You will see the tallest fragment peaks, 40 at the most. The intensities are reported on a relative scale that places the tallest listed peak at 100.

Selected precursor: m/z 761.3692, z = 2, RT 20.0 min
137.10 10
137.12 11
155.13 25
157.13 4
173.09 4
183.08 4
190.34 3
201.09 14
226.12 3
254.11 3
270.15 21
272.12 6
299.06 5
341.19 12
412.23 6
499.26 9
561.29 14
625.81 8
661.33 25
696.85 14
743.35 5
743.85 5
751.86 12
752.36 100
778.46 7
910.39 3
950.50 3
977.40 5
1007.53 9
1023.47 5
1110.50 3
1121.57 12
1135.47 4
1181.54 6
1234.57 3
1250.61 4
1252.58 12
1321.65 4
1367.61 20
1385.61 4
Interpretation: EAAENGGDR[+10.0083]ISAADK[+8.0142], 0.99
Elemental formula: C47[13C]12H98N14[15N]6O26 | Calculated monoisotopic mass: 1520.7186 Da | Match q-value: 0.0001 | Species: Drosophila melanogaster
Annotation: y1 = 155.13 | y2 = 270.15 | y3 = 341.19 | y4 = 412.23 | y5 = 499.26 | y7 = 778.46 | y9 = 950.50 | y10 = 1007.53 | y11 = 1121.57 | y11(2+) = 561.29 | y12 = 1250.61 | y12(2+) = 625.81 | y13 = 1321.65 | y13(2+) = 661.33 | y14(2+) = 696.85 | b2 = 201.09 | b3 = 272.12 | b9 = 910.39 | b10 = 1023.47 | b11 = 1110.50 | b12 = 1181.54 | b13 = 1252.58 | b14 = 1367.61 | y1-H2O = 137.12 | b2-H2O = 183.08 | b3-H2O = 254.11 | b13-H2O = 1234.57 | a2 = 173.09 | prec-H2O(2+) = 752.36

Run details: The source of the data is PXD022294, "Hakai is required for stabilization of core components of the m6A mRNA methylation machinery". Organism(s): Drosophila melanogaster. Sample conditions: strain: S2R+; material: cells; silac mix: Hakai knockdown (heavy) vs lacZ control knockdown (light), forward. Proteolytic enzyme: trypsin. Which instrument and fragmentation? Q Exactive Plus and HCD.